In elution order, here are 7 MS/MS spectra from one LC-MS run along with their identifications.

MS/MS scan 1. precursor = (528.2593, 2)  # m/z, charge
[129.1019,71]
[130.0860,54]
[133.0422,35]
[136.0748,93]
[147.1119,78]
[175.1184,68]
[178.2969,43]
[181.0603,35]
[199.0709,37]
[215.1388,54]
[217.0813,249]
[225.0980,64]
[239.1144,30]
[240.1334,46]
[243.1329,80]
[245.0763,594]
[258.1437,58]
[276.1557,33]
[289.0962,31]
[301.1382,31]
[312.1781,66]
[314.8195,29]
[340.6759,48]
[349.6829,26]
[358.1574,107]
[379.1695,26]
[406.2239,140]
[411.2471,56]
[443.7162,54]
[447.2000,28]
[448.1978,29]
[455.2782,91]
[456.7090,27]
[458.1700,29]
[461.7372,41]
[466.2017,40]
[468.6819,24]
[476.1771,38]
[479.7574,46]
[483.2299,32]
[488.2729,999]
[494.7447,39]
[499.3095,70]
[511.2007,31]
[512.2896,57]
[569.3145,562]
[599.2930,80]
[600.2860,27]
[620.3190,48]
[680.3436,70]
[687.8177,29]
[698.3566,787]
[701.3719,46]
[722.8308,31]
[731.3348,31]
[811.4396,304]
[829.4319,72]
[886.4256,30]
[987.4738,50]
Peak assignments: 175.1184 is y1+ +R | 312.1781 is y2+ +H | 411.2471 is y3+ +V | 512.2896 is y4+ +T | 569.3145 is y5+ +G | 698.3566 is y6+ +E | 349.6829 is y6++ | 811.4396 is y7+ +I | 406.2239 is y7++ | 245.0763 is b2+ +DE | 358.1574 is b3+ +I | 276.1557 is y5-H2O++ | 680.3436 is y6-H2O+ | 340.6759 is y6-H2O++ | 461.7372 is y8-H2O++ | 217.0813 is a2+ | 215.1388 is internal EI-CO | 240.1334 is internal GTV-H2O | 243.1329 is internal EI | 258.1437 is internal GTV
Top candidate: DEIEGTVHR 0.99
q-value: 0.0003
Precursor neutral mass: 1054.504 Da

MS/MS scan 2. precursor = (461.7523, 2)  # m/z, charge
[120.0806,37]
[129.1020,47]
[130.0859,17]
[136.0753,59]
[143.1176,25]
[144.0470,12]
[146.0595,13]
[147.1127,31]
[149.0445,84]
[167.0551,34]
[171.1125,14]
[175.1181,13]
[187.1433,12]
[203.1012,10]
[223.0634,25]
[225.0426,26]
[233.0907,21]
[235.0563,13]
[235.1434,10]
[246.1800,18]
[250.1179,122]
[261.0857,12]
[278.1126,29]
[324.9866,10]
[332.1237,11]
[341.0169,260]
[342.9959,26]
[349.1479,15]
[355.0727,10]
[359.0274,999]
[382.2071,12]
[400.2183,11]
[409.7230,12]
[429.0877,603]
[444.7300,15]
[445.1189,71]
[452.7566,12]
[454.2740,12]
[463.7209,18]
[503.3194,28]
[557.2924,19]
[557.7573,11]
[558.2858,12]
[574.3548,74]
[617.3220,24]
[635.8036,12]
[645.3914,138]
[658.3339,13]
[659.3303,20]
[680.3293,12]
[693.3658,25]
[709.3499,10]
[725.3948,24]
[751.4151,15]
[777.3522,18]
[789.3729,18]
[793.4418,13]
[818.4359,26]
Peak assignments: 147.1127 is y1+ +K | 246.1800 is y2+ +V | 503.3194 is y5+ +GSL | 574.3548 is y6+ +A | 645.3914 is y7+ +A | 278.1126 is b2+ +NY | 349.1479 is b3+ +A | 129.1020 is y1-H2O+ | 130.0859 is y1-NH3+ | 261.0857 is b2-NH3+ | 332.1237 is b3-NH3+ | 250.1179 is a2+ | 136.0753 is imm Y
Top candidate: NYAAGSLVK 0.99
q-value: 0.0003
Precursor neutral mass: 921.490 Da

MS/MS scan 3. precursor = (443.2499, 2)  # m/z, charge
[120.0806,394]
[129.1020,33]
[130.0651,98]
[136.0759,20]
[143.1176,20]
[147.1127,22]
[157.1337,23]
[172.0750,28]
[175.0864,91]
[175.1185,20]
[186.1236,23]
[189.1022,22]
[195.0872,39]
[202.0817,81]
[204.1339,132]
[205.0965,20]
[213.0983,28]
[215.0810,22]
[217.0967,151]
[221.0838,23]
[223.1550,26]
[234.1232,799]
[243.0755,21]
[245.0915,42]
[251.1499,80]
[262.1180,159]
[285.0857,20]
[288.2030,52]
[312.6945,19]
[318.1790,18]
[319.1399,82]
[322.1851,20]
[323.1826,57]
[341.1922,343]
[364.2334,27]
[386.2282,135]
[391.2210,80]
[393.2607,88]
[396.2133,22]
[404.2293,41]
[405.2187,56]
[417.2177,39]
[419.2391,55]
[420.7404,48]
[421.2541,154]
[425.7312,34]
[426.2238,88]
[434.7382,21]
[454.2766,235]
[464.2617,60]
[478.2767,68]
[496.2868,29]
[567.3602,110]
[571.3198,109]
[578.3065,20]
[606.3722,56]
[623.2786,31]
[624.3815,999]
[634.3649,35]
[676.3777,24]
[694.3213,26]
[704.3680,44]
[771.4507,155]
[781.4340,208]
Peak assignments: 147.1127 is y1+ +K | 204.1339 is y2+ +G | 341.1922 is y3+ +H | 454.2766 is y4+ +L | 567.3602 is y5+ +I | 624.3815 is y6+ +G | 312.6945 is y6++ | 771.4507 is y7+ +F | 386.2282 is y7++ | 262.1180 is b2+ +NF | 319.1399 is b3+ +G | 129.1020 is y1-H2O+ | 186.1236 is y2-H2O+ | 323.1826 is y3-H2O+ | 245.0915 is b2-NH3+ | 234.1232 is a2+ | 434.7382 is precursor-NH3++ | 195.0872 is internal HG | 205.0965 is internal FG | 223.1550 is internal LH-CO | 251.1499 is internal LH | 318.1790 is internal FGI | 364.2334 is internal ILH | 421.2541 is internal GILH | 120.0806 is imm F
Top candidate: NFGILHGK 0.99
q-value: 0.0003
Precursor neutral mass: 884.485 Da

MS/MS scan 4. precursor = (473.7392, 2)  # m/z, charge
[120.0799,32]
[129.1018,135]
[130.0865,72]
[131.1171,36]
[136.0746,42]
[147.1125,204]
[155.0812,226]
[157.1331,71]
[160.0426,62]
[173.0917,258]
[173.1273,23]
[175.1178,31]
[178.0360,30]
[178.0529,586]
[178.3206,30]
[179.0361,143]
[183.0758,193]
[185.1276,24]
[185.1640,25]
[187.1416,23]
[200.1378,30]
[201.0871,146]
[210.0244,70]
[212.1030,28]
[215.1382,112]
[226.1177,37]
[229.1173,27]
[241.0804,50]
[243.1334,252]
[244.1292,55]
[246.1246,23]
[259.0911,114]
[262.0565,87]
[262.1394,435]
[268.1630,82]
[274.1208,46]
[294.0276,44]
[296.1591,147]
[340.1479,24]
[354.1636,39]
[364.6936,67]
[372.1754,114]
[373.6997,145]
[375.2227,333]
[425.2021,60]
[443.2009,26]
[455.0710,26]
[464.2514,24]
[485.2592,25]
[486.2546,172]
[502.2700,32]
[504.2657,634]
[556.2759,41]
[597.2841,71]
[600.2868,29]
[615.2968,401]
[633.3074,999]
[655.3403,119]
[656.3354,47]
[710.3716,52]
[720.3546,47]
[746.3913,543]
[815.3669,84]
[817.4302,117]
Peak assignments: 147.1125 is y1+ +K | 262.1394 is y2+ +D | 375.2227 is y3+ +L | 504.2657 is y4+ +E | 633.3074 is y5+ +E | 746.3913 is y6+ +L | 373.6997 is y6++ | 817.4302 is y7+ +A | 201.0871 is b2+ +EA | 129.1018 is y1-H2O+ | 130.0865 is y1-NH3+ | 244.1292 is y2-H2O+ | 486.2546 is y4-H2O+ | 615.2968 is y5-H2O+ | 364.6936 is y6-H2O++ | 183.0758 is b2-H2O+ | 296.1591 is b3-H2O+ | 425.2021 is b4-H2O+ | 173.0917 is a2+ | 157.1331 is internal AL-CO | 185.1276 is internal AL | 215.1382 is internal LE-CO | 229.1173 is internal LD | 241.0804 is internal EE-H2O | 243.1334 is internal LE | 259.0911 is internal EE | 354.1636 is internal LEE-H2O | 372.1754 is internal LEE | 485.2592 is internal LEEL
Top candidate: EALEELDK 0.99
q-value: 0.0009
Precursor neutral mass: 945.464 Da

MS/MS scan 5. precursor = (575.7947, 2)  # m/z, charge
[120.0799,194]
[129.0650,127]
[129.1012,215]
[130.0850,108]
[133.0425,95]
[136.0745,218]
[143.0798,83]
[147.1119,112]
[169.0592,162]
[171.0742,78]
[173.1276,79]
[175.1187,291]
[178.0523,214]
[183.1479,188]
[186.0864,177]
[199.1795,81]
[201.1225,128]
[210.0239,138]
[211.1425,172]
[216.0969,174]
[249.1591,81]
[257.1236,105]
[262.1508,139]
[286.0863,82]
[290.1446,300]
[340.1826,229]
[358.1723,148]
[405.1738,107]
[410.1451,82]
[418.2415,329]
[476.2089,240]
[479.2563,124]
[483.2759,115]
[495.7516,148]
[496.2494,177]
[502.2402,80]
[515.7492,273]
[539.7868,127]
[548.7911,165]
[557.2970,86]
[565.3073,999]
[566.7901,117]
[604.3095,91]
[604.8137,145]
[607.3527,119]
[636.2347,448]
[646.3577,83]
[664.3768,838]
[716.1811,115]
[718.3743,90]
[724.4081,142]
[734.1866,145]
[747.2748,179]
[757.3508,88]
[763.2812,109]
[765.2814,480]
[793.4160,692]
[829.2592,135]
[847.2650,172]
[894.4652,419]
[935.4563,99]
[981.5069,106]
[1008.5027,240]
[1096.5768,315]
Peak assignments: 175.1187 is y1+ +R | 262.1508 is y2+ +S | 418.2415 is y4+ +GV | 565.3073 is y5+ +F | 664.3768 is y6+ +V | 793.4160 is y7+ +E | 894.4652 is y8+ +T | 1008.5027 is y9+ +N | 143.0798 is b2+ +AA | 257.1236 is b3+ +N | 358.1723 is b4+ +T | 646.3577 is y6-H2O+ | 495.7516 is y9-H2O++ | 496.2494 is y9-NH3++ | 566.7901 is precursor-H2O++ | 120.0799 is imm F
Top candidate: AANTEVFGVSR 0.99
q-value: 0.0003
Precursor neutral mass: 1149.575 Da

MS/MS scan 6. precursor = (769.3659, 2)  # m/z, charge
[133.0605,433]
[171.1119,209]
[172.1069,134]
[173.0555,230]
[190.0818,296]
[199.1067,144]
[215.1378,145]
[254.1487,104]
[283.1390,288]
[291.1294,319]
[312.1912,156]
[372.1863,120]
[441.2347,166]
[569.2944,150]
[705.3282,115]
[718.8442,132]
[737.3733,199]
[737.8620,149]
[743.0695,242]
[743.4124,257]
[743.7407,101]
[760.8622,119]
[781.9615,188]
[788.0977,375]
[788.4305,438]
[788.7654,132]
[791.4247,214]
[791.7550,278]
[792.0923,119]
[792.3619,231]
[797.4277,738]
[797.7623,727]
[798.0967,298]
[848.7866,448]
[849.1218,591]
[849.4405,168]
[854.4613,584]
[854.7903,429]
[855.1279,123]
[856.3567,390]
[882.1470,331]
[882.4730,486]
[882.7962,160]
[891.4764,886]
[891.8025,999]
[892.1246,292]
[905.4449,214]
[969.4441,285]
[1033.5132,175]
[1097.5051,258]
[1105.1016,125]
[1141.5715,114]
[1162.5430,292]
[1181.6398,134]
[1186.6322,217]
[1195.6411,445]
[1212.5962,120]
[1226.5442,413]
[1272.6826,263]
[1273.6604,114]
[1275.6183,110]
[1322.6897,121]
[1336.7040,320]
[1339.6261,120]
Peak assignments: 856.3567 is y7+ | 969.4441 is y8+ +L | 1097.5051 is y9+ +Q | 1226.5442 is y10+ +E | 1339.6261 is y11+ +I | 718.8442 is y12++ +P | 199.1067 is b2+ +TP | 312.1912 is b3+ +I | 441.2347 is b4+ +E | 569.2944 is b5+ +Q | 705.3282 is y6-CH4SO+ | 792.3619 is y7-CH4SO+ | 905.4449 is y8-CH4SO+ | 1162.5430 is y10-CH4SO+ | 171.1119 is a2+ | 737.3733 is precursor-CH4SO++ | 760.8622 is precursor-NH3++
Top candidate: TPIEQLSGENFM(+15.99)R 0.90
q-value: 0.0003
Precursor neutral mass: 1536.717 Da

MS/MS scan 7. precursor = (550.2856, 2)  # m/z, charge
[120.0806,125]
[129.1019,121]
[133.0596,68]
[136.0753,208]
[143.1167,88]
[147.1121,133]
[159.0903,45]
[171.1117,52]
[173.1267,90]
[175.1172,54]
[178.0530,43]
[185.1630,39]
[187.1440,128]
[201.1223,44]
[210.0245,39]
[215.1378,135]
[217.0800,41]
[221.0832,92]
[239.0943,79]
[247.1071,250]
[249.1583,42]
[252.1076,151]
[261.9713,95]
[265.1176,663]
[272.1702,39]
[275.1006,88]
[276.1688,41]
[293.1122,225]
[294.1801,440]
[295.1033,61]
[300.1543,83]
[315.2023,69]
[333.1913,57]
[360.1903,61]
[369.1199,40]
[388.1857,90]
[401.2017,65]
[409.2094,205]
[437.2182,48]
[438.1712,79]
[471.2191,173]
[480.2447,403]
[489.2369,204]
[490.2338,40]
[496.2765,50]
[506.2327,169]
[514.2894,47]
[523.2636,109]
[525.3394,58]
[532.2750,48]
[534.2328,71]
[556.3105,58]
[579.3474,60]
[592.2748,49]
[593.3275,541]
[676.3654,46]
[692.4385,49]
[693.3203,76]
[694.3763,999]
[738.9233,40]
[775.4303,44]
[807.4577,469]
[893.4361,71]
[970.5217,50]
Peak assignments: 147.1121 is y1+ +K | 294.1801 is y2+ +F | 409.2094 is y3+ +D | 480.2447 is y4+ +A | 593.3275 is y5+ +L | 694.3763 is y6+ +T | 807.4577 is y7+ +L | 970.5217 is y8+ +Y | 293.1122 is b2+ +EY | 129.1019 is y1-H2O+ | 276.1688 is y2-H2O+ | 676.3654 is y6-H2O+ | 275.1006 is b2-H2O+ | 388.1857 is b3-H2O+ | 489.2369 is b4-H2O+ | 265.1176 is a2+ | 187.1440 is internal LT-CO | 215.1378 is internal LT | 300.1543 is internal LAD | 401.2017 is internal TLAD | 120.0806 is imm F | 136.0753 is imm Y
Top candidate: EYLTLADFK 0.99
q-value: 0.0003
Precursor neutral mass: 1098.557 Da

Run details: The protease used was trypsin. MS instrument: LTQ Orbitrap Elite | fragmentation: HCD.